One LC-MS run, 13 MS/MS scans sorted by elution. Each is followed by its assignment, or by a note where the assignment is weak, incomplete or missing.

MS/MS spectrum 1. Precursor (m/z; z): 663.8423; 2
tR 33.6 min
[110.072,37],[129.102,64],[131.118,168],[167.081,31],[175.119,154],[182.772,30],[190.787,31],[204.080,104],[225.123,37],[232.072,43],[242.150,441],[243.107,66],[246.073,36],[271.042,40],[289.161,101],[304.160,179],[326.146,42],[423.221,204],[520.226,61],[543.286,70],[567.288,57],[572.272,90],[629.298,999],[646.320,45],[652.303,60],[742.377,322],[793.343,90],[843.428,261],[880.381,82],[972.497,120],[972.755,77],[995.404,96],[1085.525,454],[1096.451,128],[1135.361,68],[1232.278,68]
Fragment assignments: [(175.119, "y1 +R"), (304.160, "y2 +E"), (572.272, "y5 +PNG"), (629.298, "y6 +G"), (742.377, "y7 +I"), (843.428, "y8 +T"), (1085.525, "y10 +NQ"), (242.150, "b2 +LQ"), (225.123, "b2-17"), (567.288, "b5-18"), (243.107, "internal-QN"), (326.146, "internal-GPNG")]
Best hit: LQNQTIGPNGER - firm
Taxon: Drosophila melanogaster

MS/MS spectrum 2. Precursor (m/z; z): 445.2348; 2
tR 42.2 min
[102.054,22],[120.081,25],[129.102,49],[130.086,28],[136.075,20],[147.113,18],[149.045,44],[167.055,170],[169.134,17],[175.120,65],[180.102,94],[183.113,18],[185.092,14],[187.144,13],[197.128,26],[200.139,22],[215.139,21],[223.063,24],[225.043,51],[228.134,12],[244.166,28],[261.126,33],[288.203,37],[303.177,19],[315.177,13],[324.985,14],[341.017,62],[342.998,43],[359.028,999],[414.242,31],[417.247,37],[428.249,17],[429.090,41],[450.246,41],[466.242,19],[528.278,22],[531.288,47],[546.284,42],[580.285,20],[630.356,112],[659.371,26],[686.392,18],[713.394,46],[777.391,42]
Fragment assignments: [(175.120, "y1 +R"), (288.203, "y2 +I"), (417.247, "y3 +E"), (546.284, "y4 +E"), (659.371, "y5 +L"), (528.278, "y4-18"), (102.054, "a1")]
Best hit: ETLEEIR - good
Taxon: Drosophila melanogaster

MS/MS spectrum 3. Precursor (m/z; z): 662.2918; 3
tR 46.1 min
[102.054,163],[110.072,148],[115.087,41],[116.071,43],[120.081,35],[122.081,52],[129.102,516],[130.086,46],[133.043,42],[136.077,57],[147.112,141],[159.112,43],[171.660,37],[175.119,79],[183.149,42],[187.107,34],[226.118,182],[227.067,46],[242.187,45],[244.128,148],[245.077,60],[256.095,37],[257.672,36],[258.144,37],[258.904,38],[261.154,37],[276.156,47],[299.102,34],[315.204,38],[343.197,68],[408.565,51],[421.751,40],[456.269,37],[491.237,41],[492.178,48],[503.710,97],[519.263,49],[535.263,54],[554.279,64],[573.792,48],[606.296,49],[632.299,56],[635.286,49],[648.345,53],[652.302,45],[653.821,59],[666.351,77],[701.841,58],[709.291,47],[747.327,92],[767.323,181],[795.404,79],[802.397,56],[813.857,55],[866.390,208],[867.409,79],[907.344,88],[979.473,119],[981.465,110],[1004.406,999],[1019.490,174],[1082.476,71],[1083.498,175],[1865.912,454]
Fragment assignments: [(175.119, "y1 +R"), (632.299, "y5"), (747.327, "y6 +D"), (907.344, "y7 +C[+57.0215]"), (1004.406, "y8 +P"), (666.351, "b6"), (795.404, "b7 +E"), (981.465, "b9 +AD"), (491.237, "b9^2"), (535.263, "b5-18"), (648.345, "b6-18"), (102.054, "immonium E"), (110.072, "immonium H"), (133.043, "immonium C(cam)")]
Best hit: HTNLSIEADPC[+57.0215]DAQEER - good
Taxon: Drosophila melanogaster

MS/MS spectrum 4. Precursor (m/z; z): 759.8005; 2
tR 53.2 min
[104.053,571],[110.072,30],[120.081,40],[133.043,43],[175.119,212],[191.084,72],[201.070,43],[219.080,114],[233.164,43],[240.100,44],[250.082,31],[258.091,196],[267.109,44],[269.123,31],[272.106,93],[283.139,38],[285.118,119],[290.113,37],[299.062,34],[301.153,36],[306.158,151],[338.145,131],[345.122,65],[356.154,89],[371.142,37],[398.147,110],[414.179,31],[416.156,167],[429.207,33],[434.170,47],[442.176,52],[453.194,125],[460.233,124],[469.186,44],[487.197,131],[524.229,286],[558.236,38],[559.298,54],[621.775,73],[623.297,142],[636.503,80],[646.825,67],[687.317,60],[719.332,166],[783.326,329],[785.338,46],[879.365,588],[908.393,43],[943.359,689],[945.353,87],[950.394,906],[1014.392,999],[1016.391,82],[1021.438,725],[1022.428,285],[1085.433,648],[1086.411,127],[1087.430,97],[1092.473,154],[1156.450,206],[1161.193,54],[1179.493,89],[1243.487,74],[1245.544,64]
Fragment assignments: [(175.119, "y1 +R"), (306.158, "y2 +M"), (453.194, "y3 +M[+15.9949]"), (524.229, "y4 +A"), (623.297, "y5 +V"), (783.326, "y6 +C[+57.0215]"), (943.359, "y7 +C[+57.0215]"), (1014.392, "y8 +A"), (1085.433, "y9 +A"), (1243.487, "y11 +SA"), (434.170, "b5"), (460.233, "y4-64"), (559.298, "y5-64"), (719.332, "y6-64"), (879.365, "y7-64"), (950.394, "y8-64"), (1021.438, "y9-64"), (1092.473, "y10-64"), (1179.493, "y11-64"), (258.091, "b3-18"), (345.122, "b4-18"), (416.156, "b5-18"), (487.197, "b6-18"), (558.236, "b7-18"), (191.084, "internal-SM-28"), (201.070, "internal-SM-18"), (219.080, "internal-SM"), (272.106, "internal-MSA-18"), (290.113, "internal-MSA"), (104.053, "immonium M"), (133.043, "immonium C(cam)")]
Best hit: GSMSAAAC[+57.0215]C[+57.0215]VAM[+15.9949]MR - good; else GSMSAAAC[+57.0215]C[+57.0215]VAMM[+15.9949]R - speculative
Positional isomers that this scan does not fully resolve.
Taxon: Drosophila melanogaster

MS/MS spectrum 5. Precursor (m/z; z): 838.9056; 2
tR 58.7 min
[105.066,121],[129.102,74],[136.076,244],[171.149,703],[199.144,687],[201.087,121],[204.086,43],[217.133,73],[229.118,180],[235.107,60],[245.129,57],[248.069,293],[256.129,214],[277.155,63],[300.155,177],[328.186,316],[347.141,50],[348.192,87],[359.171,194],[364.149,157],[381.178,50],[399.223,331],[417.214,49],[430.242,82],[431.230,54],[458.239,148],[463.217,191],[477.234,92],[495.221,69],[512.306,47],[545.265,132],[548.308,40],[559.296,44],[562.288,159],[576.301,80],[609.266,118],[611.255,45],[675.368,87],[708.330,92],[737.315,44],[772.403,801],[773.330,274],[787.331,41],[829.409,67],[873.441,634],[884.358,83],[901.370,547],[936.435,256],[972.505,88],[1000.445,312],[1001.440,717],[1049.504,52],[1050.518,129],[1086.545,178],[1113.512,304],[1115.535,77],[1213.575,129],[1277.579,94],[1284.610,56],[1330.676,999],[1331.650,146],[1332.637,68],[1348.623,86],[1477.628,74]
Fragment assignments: [(772.403, "y7"), (873.441, "y8 +T"), (972.505, "y9 +V"), (1086.545, "y10 +N"), (1330.676, "y12 +PF"), (248.069, "b2 +SC[+57.0215]"), (347.141, "b3 +V"), (787.331, "b7-17"), (256.129, "internal-TPG"), (359.171, "internal-PFN"), (458.239, "internal-VPFN")]
Best hit: SC[+57.0215]VPFNVTPGSEQVR - good
Taxon: Drosophila melanogaster
Likely co-fragmented peptide: VVEAYLVEYNNM[+15.9949]SK, 2+, precursor 837.91. Ions: b2 199.144, b3 328.186, y3 381.178, b4 399.223, y4 495.221, b5 562.288, y5 609.266, b6 675.368, y7 901.370, y8 1000.445

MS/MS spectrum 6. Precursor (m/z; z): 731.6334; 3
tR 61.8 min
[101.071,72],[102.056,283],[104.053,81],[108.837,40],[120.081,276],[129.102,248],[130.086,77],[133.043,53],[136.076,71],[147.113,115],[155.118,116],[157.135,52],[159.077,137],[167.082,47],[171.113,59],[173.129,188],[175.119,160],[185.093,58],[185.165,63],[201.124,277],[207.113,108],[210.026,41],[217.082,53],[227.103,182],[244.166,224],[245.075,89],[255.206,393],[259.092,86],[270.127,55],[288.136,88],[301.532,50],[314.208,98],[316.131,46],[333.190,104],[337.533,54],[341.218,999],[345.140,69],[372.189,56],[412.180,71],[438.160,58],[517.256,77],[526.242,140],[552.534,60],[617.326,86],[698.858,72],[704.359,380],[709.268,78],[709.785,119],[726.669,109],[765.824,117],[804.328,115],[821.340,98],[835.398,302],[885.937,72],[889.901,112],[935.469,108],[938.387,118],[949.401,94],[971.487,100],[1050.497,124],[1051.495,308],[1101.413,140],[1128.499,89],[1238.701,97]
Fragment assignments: [(147.113, "y1 +K"), (244.166, "y2 +P"), (341.218, "y3 +P"), (171.113, "y3^2"), (617.326, "y5 +FE"), (704.359, "y6 +S"), (835.398, "y7 +M"), (129.102, "y1-18"), (130.086, "y1-17"), (159.077, "a2"), (412.180, "internal-PEGQ"), (101.071, "immonium Q"), (102.056, "immonium E"), (104.053, "immonium M"), (120.081, "immonium F")]
Best hit: DAPEGQEEEDEEMSFEPPK - good
Taxon: Drosophila melanogaster

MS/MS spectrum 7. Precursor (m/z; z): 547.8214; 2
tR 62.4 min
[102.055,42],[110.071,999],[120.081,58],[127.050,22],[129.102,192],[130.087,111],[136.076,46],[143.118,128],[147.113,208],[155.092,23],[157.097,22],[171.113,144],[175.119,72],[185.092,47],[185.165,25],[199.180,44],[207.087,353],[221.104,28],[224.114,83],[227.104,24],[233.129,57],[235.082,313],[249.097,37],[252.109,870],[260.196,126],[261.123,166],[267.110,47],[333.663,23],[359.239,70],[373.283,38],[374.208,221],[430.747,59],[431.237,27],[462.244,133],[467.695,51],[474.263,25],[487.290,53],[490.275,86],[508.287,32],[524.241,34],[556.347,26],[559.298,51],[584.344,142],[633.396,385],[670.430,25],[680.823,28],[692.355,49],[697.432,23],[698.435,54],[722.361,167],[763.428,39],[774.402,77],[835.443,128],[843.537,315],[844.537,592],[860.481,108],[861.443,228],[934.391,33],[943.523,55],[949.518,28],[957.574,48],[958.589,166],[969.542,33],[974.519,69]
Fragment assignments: [(147.113, "y1 +K"), (260.196, "y2 +L"), (373.283, "y3 +L"), (633.396, "y5 +PY"), (843.537, "y7 +PL"), (957.574, "y8 +N"), (252.109, "b2 +HN"), (462.244, "b4 +PL"), (559.298, "b5 +P"), (722.361, "b6 +Y"), (835.443, "b7 +L"), (129.102, "y1-18"), (130.087, "y1-17"), (235.082, "b2-17"), (224.114, "a2"), (233.129, "internal-PY-28"), (261.123, "internal-PY"), (374.208, "internal-LPY"), (487.290, "internal-LPYL"), (584.344, "internal-PLPYL"), (697.432, "internal-PLPYLL"), (110.071, "immonium H"), (136.076, "immonium Y")]
Best hit: HNPLPYLLK - firm
Taxon: Drosophila melanogaster
Likely co-fragmented peptide: VAVPSTVHC[+57.0215]DHLIEAQISGDKDLAR, 5+, precursor 547.08. Ions: b2 171.113, y1 175.119, y3 359.239, y4 474.263, y8 861.443, y9 974.519

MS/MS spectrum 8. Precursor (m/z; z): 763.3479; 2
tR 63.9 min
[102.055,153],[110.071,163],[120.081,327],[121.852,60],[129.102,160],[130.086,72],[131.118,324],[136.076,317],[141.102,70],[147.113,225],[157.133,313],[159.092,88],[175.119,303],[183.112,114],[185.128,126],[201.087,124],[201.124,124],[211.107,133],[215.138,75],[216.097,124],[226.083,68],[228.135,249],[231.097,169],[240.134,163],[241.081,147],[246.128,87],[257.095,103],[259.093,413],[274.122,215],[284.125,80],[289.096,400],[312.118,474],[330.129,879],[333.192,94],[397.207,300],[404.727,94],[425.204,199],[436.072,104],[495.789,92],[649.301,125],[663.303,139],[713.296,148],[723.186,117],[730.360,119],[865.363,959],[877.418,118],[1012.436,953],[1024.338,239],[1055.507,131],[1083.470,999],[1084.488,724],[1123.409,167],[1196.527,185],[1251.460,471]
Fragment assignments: [(147.113, "y1 +K"), (333.192, "y2 +W"), (663.303, "y5 +TND"), (865.363, "y7 +SD"), (1012.436, "y8 +F"), (1083.470, "y9 +A"), (259.093, "b2 +EE"), (330.129, "b3 +A"), (129.102, "y1-18"), (130.086, "y1-17"), (241.081, "b2-18"), (312.118, "b3-18"), (425.204, "b4-18"), (102.055, "a1"), (231.097, "a2"), (157.133, "internal-AI-28"), (185.128, "internal-AI"), (201.087, "internal-EA"), (216.097, "internal-TN"), (120.081, "immonium F"), (159.092, "immonium W")]
Best hit: EEAIAFSDTNDWK - good
Taxon: Drosophila melanogaster

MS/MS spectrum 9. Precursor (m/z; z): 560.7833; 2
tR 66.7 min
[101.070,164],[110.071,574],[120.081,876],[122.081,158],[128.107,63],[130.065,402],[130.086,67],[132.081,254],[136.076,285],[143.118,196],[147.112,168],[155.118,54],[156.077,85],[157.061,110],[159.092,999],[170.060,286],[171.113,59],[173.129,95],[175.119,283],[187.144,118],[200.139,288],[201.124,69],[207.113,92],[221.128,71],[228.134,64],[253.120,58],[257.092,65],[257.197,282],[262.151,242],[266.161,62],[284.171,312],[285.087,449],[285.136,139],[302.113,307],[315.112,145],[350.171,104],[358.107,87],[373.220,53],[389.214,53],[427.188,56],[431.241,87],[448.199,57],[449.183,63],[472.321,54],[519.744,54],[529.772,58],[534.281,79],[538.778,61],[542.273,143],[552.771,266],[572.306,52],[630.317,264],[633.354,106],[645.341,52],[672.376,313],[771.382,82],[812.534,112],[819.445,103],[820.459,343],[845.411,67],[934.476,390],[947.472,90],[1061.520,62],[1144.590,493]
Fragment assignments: [(147.112, "y1 +K"), (284.171, "y2 +H"), (431.241, "y3 +F"), (672.376, "y5 +IQ"), (819.445, "y6 +F"), (934.476, "y7 +D"), (302.113, "b2 +WD"), (449.183, "b3 +F"), (130.086, "y1-17"), (266.161, "y2-18"), (542.273, "y4-17"), (389.214, "internal-FIQ"), (101.070, "immonium Q"), (110.071, "immonium H"), (120.081, "immonium F"), (159.092, "immonium W")]
Best hit: WDFIQFHK - firm
Taxon: Drosophila melanogaster

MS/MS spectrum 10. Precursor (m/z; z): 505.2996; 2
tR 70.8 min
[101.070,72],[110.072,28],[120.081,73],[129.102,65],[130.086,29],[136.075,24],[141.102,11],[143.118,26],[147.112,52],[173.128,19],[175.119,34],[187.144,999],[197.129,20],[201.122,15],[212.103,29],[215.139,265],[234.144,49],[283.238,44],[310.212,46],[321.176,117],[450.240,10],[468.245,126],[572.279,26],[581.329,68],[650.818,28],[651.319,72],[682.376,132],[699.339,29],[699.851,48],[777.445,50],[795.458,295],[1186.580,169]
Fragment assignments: [(147.112, "y1 +K"), (234.144, "y2 +S"), (321.176, "y3 +S"), (468.245, "y4 +F"), (581.329, "y5 +I"), (682.376, "y6 +T"), (795.458, "y7 +L"), (215.139, "b2 +TI"), (129.102, "y1-18"), (130.086, "y1-17"), (777.445, "y7-18"), (197.129, "b2-18"), (310.212, "b3-18"), (187.144, "a2"), (120.081, "immonium F")]
Best hit: TILTIFSSK - firm
Taxon: Drosophila melanogaster

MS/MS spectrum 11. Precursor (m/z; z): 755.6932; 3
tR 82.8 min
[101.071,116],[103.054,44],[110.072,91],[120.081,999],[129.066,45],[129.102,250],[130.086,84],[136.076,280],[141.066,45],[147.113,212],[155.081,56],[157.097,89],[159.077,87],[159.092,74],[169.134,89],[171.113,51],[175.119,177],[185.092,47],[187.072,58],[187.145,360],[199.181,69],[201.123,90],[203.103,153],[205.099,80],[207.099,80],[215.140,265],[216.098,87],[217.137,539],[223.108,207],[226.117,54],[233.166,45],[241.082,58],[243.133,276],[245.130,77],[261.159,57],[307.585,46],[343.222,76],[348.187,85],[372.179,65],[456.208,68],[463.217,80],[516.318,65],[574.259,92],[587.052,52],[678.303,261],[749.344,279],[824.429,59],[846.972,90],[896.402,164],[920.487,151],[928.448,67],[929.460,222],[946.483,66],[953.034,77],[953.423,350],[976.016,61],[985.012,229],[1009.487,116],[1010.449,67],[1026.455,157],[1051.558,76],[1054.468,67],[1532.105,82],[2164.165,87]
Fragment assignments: [(147.113, "y1 +K"), (348.187, "y3 +NS"), (463.217, "y4 +D"), (678.303, "y6 +SQ"), (749.344, "y7 +A"), (896.402, "y8 +F"), (953.423, "y9 +G"), (1054.468, "y10 +T"), (215.140, "b2 +TL"), (129.102, "y1-18"), (130.086, "y1-17"), (223.108, "y4-18^2"), (187.145, "a2"), (101.071, "immonium Q"), (120.081, "immonium F")]
Best hit: TLTNSGIEFFTTGFASQDNSK - good
Taxon: Drosophila melanogaster

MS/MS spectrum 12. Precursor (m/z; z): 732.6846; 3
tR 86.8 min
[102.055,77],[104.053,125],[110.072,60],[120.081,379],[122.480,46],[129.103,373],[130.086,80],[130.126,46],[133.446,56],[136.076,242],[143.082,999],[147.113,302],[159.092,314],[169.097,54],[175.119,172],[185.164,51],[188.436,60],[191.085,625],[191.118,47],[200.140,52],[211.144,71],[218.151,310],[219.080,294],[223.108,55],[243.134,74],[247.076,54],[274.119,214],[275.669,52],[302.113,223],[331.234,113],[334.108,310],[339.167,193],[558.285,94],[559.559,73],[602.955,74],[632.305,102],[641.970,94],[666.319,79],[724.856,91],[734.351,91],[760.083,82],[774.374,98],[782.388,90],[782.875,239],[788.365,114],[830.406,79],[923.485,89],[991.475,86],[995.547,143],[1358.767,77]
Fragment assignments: [(147.113, "y1 +K"), (218.151, "y2 +A"), (331.234, "y3 +I"), (782.388, "y13^2"), (219.080, "b2 +SM"), (334.108, "b3 +D"), (129.103, "y1-18"), (130.086, "y1-17"), (200.140, "y2-18"), (191.085, "a2"), (243.134, "internal-IE"), (247.076, "internal-MD"), (274.119, "internal-DW-28"), (302.113, "internal-DW"), (102.055, "immonium E"), (104.053, "immonium M"), (110.072, "immonium H"), (120.081, "immonium F"), (159.092, "immonium W")]
Best hit: SMDWIEM[+15.9949]NHLNSFLMIAK - tentative; else SMDWIEMNHLNSFLM[+15.9949]IAK - speculative
Positional isomers that this scan does not fully resolve.
Taxon: Drosophila melanogaster

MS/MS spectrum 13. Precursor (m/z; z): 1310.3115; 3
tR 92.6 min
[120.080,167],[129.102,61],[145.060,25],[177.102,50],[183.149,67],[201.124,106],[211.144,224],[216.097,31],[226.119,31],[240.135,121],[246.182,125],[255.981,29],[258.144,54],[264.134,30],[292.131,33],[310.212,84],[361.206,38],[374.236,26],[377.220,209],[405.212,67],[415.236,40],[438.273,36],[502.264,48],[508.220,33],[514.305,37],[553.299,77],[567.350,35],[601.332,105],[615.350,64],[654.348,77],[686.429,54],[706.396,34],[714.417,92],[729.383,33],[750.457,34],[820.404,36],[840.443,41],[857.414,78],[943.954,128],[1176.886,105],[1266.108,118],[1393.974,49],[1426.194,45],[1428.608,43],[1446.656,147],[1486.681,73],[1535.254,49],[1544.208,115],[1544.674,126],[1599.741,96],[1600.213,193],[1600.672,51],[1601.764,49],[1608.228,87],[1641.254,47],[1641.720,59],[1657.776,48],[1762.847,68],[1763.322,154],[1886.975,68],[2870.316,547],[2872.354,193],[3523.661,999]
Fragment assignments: [(246.182, "y2 +VK"), (361.206, "y3 +D"), (857.414, "y6 +YFW"), (943.954, "y15^2"), (1266.108, "y22^2"), (1486.681, "y26^2"), (1544.208, "y27^2 +D"), (1608.228, "y28^2 +Q"), (1657.776, "y29^2 +V"), (1762.847, "y31^2 +PL"), (201.124, "b2 +IS"), (258.144, "b3 +G"), (405.212, "b4 +F"), (502.264, "b5 +P"), (615.350, "b6 +L"), (714.417, "b7 +V"), (129.102, "y1-18"), (1599.741, "y28-17^2"), (240.135, "b3-18"), (216.097, "internal-ASG"), (310.212, "internal-PLV"), (553.299, "internal-PLVQD"), (120.080, "immonium F")]
Best hit: ISGFPLVQDTPENPASGGQFPQSKPTLYDYFWDVK - good
Taxon: Drosophila melanogaster

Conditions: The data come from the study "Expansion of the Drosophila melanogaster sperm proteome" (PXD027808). Sample origin: Drosophila melanogaster. Recorded for this sample: strain: w1118; material: sperm from seminal vesicles; time: 7 days old; medium: cornmeal medium. The protein sample was treated with trypsin for digestion. For these measurements the instrument was Q Exactive.